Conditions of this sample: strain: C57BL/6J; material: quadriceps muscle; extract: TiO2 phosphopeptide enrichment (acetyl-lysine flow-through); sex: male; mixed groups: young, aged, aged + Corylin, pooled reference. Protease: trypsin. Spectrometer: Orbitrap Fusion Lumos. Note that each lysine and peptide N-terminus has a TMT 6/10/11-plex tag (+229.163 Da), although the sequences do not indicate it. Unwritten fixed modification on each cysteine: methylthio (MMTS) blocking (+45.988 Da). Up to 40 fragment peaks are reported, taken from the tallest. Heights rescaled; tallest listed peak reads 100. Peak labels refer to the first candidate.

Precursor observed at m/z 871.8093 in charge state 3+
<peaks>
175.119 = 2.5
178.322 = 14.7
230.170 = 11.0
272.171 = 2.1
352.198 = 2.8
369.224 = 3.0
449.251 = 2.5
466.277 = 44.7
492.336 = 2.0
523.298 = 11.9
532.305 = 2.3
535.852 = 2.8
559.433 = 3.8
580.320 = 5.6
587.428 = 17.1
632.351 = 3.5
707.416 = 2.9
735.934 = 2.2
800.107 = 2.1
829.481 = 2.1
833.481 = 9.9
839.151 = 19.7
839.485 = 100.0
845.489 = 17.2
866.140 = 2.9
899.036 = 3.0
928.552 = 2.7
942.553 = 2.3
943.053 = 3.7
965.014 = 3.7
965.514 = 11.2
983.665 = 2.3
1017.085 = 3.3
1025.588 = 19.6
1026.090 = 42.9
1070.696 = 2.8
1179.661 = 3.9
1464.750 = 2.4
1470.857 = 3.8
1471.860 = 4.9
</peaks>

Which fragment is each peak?
y1 = 175.119; intact tag = 230.170; y2 = 272.171; y3-NH3 = 352.198; y3 = 369.224; y4-NH3 = 449.251; y4 = 466.277; b5++ = 492.336; y10-H3PO4++ = 523.298; b6++ = 535.852; a1 = 559.433; b1 = 587.428; y6-H3PO4 = 632.351; b10++ = 735.934; parent-H3PO4+++ = 839.151; parent-NH3+++ = 866.140; b13++ = 899.036; b14++ = 942.553; b14++ M+1 = 943.053; y19-H3PO4++ = 965.014; b5 = 983.665; b16-H3PO4++ = 1025.588; b16-H3PO4++ M+1 = 1026.090; b6 = 1070.696; b10 = 1470.857; b10 M+1 = 1471.860

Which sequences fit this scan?
KPLSVSPSTDGLRSPS(ph)PPPR
Probability correct: 95%
Other candidates: nothing close

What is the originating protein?
Isoform 2 of Sorbin and SH3 domain-containing protein 2 (Sorbs2, Q3UTJ2-2), residues 340 to 359 (other genes whose proteins hold it: 4).

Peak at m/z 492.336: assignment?
Ion b5++ is the peak at m/z 492.336: the first 5 residues (KPLSV), charge 2+.